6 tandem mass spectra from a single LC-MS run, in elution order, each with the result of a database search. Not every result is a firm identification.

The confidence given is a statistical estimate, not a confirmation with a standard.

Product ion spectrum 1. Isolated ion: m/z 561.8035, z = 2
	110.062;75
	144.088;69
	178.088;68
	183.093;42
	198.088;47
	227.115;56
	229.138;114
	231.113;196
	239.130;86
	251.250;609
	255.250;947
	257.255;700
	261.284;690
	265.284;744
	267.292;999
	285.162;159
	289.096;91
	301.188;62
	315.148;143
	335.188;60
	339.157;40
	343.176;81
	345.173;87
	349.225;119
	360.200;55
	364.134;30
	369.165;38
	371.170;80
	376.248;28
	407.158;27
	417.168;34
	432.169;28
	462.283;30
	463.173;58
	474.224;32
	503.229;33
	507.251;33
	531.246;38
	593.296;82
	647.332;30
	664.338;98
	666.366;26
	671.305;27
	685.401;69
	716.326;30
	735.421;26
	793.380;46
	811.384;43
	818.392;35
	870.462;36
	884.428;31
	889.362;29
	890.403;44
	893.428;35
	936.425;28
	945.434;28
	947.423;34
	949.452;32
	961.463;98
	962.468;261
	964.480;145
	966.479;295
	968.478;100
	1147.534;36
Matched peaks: 343.176 y3-17 | 360.200 y3 | 376.248 b1 | 593.296 b3 | 664.338 b4
Putative IDs:
- (tmtpro)-AGC(cam)AVNAR [very likely, 90%]
Intensity explained: 4%; Bonds covered: 4 of 7; Observed mass: 1121.592 Da; Stretches of unproven order: G2-C3, N6-R8

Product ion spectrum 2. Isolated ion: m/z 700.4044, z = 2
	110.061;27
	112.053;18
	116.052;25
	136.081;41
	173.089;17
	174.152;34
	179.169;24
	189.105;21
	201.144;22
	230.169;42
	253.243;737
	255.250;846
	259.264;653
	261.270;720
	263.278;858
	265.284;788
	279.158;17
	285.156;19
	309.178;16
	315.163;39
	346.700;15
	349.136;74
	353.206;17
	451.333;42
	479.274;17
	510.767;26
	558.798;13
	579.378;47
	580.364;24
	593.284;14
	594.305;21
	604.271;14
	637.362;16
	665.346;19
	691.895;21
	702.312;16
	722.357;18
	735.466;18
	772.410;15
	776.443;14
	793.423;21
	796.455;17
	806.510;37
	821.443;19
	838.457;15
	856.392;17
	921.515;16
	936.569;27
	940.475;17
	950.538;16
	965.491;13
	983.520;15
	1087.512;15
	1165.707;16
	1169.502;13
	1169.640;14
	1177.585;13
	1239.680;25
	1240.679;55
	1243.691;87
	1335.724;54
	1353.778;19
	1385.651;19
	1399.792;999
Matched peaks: 479.274 b2 | 579.378 y2 | 594.305 b3 | 665.346 b4 | 691.895 parent-17(2+) | 722.357 b5 | 735.466 y4 | 806.510 y5 | 821.443 b6 | 921.515 y6
Putative IDs:
- (tmtpro)-SSDAGVQK(tmtpro) [very likely, 90%]
Intensity explained: 3%; Bonds covered: 5 of 7; Observed mass: 1398.794 Da; Stretches of unproven order: S1-S2, Q7-K8

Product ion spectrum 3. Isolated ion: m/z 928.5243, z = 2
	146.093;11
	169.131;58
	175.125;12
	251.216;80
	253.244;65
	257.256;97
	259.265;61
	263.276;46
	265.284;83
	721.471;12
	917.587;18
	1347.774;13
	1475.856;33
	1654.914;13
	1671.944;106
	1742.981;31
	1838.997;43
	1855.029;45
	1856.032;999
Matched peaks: 721.471 y4 | 917.587 y6 | 1347.774 y10 | 1654.914 y13-17 | 1671.944 y13 | 1742.981 y14 | 1856.032 parent
Putative IDs:
- (ac)-AAPVQQSSQPVGGK(tmtpro)R [very likely, 90%]
Intensity explained: 65%; Bonds covered: 5 of 14; Observed mass: 1855.034 Da; Stretches of unproven order: P3-Q5, Q6-Q9, P10-V11, G12-R15

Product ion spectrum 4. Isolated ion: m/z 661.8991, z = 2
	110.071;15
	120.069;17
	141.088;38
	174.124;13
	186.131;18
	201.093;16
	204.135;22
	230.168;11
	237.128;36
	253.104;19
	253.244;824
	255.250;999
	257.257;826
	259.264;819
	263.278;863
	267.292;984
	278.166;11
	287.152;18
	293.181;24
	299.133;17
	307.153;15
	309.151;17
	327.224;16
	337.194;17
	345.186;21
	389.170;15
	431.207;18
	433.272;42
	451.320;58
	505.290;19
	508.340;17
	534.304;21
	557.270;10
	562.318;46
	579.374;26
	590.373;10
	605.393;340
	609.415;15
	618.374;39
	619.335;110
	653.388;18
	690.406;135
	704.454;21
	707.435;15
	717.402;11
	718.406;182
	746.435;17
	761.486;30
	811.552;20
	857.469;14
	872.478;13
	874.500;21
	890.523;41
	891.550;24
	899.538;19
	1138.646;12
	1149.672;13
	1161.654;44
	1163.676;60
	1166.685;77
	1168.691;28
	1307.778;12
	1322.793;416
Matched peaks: 433.272 b1 | 451.320 y1 | 508.340 y2 | 562.318 b2 | 605.393 y3 | 619.335 b3 | 653.388 parent-17(2+) | 690.406 a4 | 704.454 y4 | 718.406 b4 | 761.486 y5 | 872.478 b6 | 890.523 y6 | 1322.793 parent
Putative IDs:
- (tmtpro)-QEGVPGK(tmtpro) [very likely, 90%]
Intensity explained: 19%; Bonds covered: 6 of 6; Observed mass: 1321.784 Da; Stretches of unproven order: none

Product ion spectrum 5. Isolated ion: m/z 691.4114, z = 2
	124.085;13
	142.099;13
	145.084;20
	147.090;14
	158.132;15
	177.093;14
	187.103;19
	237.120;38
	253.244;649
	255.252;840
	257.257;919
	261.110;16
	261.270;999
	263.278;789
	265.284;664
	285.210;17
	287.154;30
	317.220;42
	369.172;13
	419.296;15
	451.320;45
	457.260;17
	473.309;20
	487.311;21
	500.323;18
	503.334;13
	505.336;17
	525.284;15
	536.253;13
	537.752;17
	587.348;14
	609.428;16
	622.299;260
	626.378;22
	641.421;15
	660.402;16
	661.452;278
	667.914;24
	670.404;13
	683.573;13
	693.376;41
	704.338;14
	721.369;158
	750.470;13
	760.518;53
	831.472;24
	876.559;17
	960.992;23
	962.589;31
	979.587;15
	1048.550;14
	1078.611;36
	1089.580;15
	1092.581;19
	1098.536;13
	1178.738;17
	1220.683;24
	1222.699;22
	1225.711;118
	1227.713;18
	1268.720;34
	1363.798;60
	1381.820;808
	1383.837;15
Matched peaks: none made
Putative IDs: no peptide assigned
Observed mass: 1380.808 Da

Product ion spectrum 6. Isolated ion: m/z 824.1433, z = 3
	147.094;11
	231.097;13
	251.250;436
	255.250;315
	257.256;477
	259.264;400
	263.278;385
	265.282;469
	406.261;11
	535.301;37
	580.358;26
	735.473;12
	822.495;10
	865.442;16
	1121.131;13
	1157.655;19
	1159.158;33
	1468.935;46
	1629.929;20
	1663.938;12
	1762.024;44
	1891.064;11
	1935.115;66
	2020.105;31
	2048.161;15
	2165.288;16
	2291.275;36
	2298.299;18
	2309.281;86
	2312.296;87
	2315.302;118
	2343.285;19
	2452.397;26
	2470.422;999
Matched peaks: 406.261 b1 | 535.301 b2 | 580.358 y2 | 822.495 y4 | 1468.935 y7 | 1762.024 b11 | 1891.064 b12 | 2020.105 b13 | 2048.161 y13-17 | 2470.422 parent
Putative IDs:
- (tmtpro)-TEPPSADK(tmtpro)TLLEEK(tmtpro) [very likely, 90%]
Intensity explained: 28%; Bonds covered: 7 of 13; Observed mass: 2469.408 Da; Stretches of unproven order: P3-D7, K8-L10

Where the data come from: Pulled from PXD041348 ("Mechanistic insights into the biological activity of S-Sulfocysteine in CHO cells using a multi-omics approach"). The sample material stems from Cricetulus griseus. Conditions of this sample: run type: fraction series; strain: CHO-K1 GS; material: cells; extract: tryptic peptides, high pH reversed-phase fraction; fraction: fraction 2. The digest was prepared with trypsin. The instrument in this experiment was timsTOF Pro.